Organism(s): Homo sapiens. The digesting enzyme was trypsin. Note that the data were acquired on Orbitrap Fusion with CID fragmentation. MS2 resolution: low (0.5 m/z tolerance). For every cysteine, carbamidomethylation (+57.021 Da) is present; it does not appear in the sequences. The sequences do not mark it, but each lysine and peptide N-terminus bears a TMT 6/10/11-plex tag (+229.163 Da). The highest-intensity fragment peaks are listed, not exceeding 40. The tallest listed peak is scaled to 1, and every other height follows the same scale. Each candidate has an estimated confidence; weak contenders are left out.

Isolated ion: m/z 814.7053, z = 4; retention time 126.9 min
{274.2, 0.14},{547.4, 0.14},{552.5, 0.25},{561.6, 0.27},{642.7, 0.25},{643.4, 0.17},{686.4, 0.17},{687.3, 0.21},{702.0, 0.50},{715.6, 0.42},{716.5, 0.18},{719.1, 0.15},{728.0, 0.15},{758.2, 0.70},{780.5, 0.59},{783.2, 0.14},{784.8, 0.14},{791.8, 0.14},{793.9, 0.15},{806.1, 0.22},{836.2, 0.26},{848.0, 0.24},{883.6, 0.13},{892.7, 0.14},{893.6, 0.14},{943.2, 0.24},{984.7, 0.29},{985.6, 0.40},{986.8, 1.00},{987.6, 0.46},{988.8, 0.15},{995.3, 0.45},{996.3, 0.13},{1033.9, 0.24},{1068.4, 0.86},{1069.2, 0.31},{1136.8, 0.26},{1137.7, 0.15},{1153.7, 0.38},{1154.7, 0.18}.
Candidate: LAGPFPATHYSTLCKPAPLTGTLEVR - 0.90
Modifications: only the fixed ones | Molecular formula: C143[13C]8H241N35[15N]2O40S | Calculated monoisotopic mass: 3254.7891 Da | Mass error: +0.9 ppm | Intensity explained: 62% | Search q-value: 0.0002 | Neutral mass: 3254.792 Da | Residues whose order the peaks leave open: L1-F5, P6-A7, C14-K15, P16-A17, P18-E24, V25-R26
Peak annotations: {"y2": 274.2, "y9": 985.6, "y11": 1153.7, "y13++": 836.2, "y14++": 892.7, "y15++": 943.2, "y16++": 986.8, "y17++": 1068.4, "y21+++": 848.0, "b5": 715.6, "b7": 883.6, "b8": 984.7, "b9++": 561.6, "b11++": 686.4, "b13++": 793.9, "b15+++": 702.0, "b24+++": 995.3, "y18+++ or b17+++": 758.2, "b5 M+1": 716.5, "y11 M+1": 1154.7}